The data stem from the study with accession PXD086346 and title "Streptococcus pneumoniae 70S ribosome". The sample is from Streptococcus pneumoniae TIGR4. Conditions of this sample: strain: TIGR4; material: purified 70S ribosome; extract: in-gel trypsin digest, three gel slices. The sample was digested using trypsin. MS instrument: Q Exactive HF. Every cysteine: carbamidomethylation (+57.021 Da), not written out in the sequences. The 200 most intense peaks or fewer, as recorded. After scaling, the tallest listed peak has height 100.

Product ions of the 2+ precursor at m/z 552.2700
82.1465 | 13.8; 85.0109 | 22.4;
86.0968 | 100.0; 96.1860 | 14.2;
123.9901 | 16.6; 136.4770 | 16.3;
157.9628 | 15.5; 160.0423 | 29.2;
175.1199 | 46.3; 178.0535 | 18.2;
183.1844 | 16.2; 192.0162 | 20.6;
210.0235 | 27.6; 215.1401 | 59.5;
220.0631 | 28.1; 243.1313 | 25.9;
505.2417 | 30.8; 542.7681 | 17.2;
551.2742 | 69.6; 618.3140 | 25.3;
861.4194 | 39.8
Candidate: IENELENSR
Probability: 99%
Next best: none in contention
PTMs: none | Elemental formula: C44H74N14O19 | Share of listed intensity explained: 50% | Observed mass: 1102.525 Da | Order not fixed by the main ion series: I1-E2, N3-E4, E6-S8
Annotation: Imm-L/I 86.0968, y1 175.1199, a2 215.1401, b2 243.1313, y4 505.2417, y5 618.3140, y7 861.4194